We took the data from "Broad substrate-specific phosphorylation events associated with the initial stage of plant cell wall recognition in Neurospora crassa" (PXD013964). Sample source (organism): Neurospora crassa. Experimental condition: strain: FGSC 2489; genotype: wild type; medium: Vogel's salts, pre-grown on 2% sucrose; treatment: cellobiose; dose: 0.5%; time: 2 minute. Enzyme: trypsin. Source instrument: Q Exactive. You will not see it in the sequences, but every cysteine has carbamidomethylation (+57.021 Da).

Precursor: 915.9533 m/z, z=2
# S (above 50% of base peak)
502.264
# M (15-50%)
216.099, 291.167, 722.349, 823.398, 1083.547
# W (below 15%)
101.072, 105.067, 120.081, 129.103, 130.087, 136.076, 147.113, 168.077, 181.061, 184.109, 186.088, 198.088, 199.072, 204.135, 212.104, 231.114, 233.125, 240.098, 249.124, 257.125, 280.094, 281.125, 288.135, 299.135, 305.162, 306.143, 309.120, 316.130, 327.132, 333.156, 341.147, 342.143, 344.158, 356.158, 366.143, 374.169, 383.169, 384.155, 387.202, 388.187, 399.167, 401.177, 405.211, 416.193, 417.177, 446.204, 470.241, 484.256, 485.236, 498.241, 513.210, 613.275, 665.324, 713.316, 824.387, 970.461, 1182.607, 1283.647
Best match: SQQGFTVLFTGYPNSGK (almost certain, 99%)
Molecular formula: C83H123N21O26 | Error: -1.5 ppm | Share of listed intensity explained: 79% | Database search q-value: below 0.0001 | Organism: Neurospora crassa | Precursor neutral mass: 1829.892 Da
Annotation: y5 at 502.264; b2 at 216.099; y3 at 291.167; y8 at 823.398; y10 at 1083.547; y7 at 722.349; y9 at 970.461; y5-NH3 at 485.236; immonium F at 120.081; y6 at 665.324; int PNS at 299.135; immonium Q at 101.072; y4 at 405.211; int GFT-H2O at 288.135; int PN at 212.104; y5-H2O at 484.256; int QG at 186.088; y1-H2O at 129.103; int QGF at 333.156; b3 at 344.158; int GFT at 306.143; b4 at 401.177; y4-H2O at 387.202; b3-NH3 at 327.132; y11 at 1182.607; y2 at 204.135; immonium Y at 136.076; y1 at 147.113; b2-NH3 at 199.072; int PNSG at 356.158; int FT at 249.124; b4-NH3 at 384.155; y4-NH3 at 388.187; int PNS-H2O at 281.125; b4-H2O at 383.169; int FT-H2O at 231.114; b2-H2O at 198.088; y1-NH3 at 130.087; int PN-CO at 184.109; int QQ at 257.125